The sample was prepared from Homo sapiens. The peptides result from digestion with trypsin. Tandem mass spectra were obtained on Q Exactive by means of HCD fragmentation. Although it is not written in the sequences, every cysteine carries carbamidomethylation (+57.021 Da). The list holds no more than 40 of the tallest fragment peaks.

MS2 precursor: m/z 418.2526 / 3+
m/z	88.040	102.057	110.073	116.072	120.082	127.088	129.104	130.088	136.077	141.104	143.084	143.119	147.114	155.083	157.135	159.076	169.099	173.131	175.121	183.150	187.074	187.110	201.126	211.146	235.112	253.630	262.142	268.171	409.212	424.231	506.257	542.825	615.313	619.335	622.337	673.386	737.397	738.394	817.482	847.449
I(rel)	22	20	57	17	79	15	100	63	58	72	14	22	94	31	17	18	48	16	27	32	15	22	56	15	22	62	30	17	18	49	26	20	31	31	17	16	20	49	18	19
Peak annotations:
m/z 147.114: y1
m/z 817.482: y7
m/z 542.825: y10++
m/z 169.099: b2
m/z 129.104: y1-H2O
m/z 130.088: y1-NH3
m/z 141.104: a2
m/z 88.040: imm. D
Best match: APPAVLNDISKK [possible, 40%]